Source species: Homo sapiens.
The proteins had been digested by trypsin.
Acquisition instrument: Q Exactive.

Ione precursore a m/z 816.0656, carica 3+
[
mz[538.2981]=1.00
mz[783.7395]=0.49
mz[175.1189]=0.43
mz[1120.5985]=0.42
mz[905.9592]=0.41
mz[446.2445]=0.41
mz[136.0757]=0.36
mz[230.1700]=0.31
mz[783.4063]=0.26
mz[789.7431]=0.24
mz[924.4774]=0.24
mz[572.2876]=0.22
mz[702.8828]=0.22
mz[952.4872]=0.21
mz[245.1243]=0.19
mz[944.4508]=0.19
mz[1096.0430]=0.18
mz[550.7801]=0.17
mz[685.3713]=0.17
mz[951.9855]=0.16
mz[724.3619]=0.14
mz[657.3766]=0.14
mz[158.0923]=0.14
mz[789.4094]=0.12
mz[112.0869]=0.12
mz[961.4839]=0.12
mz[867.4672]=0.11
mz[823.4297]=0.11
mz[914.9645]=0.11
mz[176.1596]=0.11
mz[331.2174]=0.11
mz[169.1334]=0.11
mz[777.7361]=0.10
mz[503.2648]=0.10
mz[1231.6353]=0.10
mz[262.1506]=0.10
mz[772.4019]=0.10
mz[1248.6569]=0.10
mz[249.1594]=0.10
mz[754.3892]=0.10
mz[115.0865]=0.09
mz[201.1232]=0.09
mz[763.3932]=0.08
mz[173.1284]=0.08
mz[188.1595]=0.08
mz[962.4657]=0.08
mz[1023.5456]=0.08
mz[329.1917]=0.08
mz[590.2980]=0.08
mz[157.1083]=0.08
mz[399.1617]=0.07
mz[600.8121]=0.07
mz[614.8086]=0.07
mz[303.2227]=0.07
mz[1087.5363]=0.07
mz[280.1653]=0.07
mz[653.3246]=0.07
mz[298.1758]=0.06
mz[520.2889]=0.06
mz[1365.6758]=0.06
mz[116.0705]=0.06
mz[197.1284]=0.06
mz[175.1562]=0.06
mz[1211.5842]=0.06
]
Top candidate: [+229.1629]-TDGSIS[+79.9663]GDRQPVTVADYISR
Estimated confidence: probable
Lower-ranked matches: [+229.1629]-TDGS[+79.9663]ISGDRQPVTVADYISR (unlikely)
Same sequence; the site is what is uncertain.
Modified residues: a TMT 6/10/11-plex tag on the N-terminus and phosphorylation on S6
Elemental formula: C97[13C]4H166N28[15N]O39P
Share of listed intensity explained: 78%
From protein: RNA-binding protein FXR2 (FXR2, P51116)
Protein positions: 598-617
Observed mass: 2445.175 Da
Order not shown by the fragments: I5-D8, Y17-I18
Peak annotations for the leading candidate:
[
mz[538.2981]=1.00 <y4+>
mz[783.7395]=0.49 <prec-H3PO4+++ isotope>
mz[175.1189]=0.43 <y1+>
mz[1120.5985]=0.42 <y10+>
mz[905.9592]=0.41 <b16-H3PO4++>
mz[446.2445]=0.41 <b2+>
mz[136.0757]=0.36 <imm(Y)>
mz[230.1700]=0.31 <cleaved tag>
mz[783.4063]=0.26 <prec-H3PO4+++>
mz[789.7431]=0.24 <n/a>
mz[924.4774]=0.24 <y8+>
mz[572.2876]=0.22 <b4-H2O+>
mz[702.8828]=0.22 <y12++>
mz[952.4872]=0.21 <y18-H3PO4++ isotope>
mz[245.1243]=0.19 <y2-NH3+>
mz[944.4508]=0.19 <b8-H3PO4+>
mz[1096.0430]=0.18 <n/a>
mz[550.7801]=0.17 <b9-H3PO4++>
mz[685.3713]=0.17 <b5-H2O+>
mz[951.9855]=0.16 <y18-H3PO4++>
mz[724.3619]=0.14 <y6+>
mz[657.3766]=0.14 <n/a>
mz[158.0923]=0.14 <y1-NH3+>
mz[789.4094]=0.12 <n/a>
mz[112.0869]=0.12 <imm(R-NH3)>
mz[961.4839]=0.12 <n/a>
mz[867.4672]=0.11 <n/a>
mz[823.4297]=0.11 <y7+>
mz[914.9645]=0.11 <n/a>
mz[176.1596]=0.11 <n/a>
mz[331.2174]=0.11 <b1+>
mz[169.1334]=0.11 <int(PV-CO)>
mz[777.7361]=0.10 <n/a>
mz[503.2648]=0.10 <b3+>
mz[1231.6353]=0.10 <y11-NH3+>
mz[262.1506]=0.10 <y2+>
mz[772.4019]=0.10 <b6-H3PO4+>
mz[1248.6569]=0.10 <y11+>
mz[249.1594]=0.10 <n/a>
mz[754.3892]=0.10 <n/a>
mz[115.0865]=0.09 <n/a>
mz[201.1232]=0.09 <int(SI)>
mz[763.3932]=0.08 <b13-H3PO4++>
mz[173.1284]=0.08 <int(SI-CO)>
mz[188.1595]=0.08 <n/a>
mz[962.4657]=0.08 <n/a>
mz[1023.5456]=0.08 <y9+>
mz[329.1917]=0.08 <n/a>
mz[590.2980]=0.08 <b4+>
mz[157.1083]=0.08 <y1-H2O+>
mz[399.1617]=0.07 <n/a>
mz[600.8121]=0.07 <n/a>
mz[614.8086]=0.07 <b10-H3PO4++>
mz[303.2227]=0.07 <a1+>
mz[1087.5363]=0.07 <n/a>
mz[280.1653]=0.07 <int(PVT-H2O)>
mz[653.3246]=0.07 <y5+>
mz[298.1758]=0.06 <int(PVT)>
mz[520.2889]=0.06 <y4-H2O+>
mz[1365.6758]=0.06 <n/a>
mz[116.0705]=0.06 <n/a>
mz[197.1284]=0.06 <int(PV)>
mz[175.1562]=0.06 <n/a>
mz[1211.5842]=0.06 <n/a>
]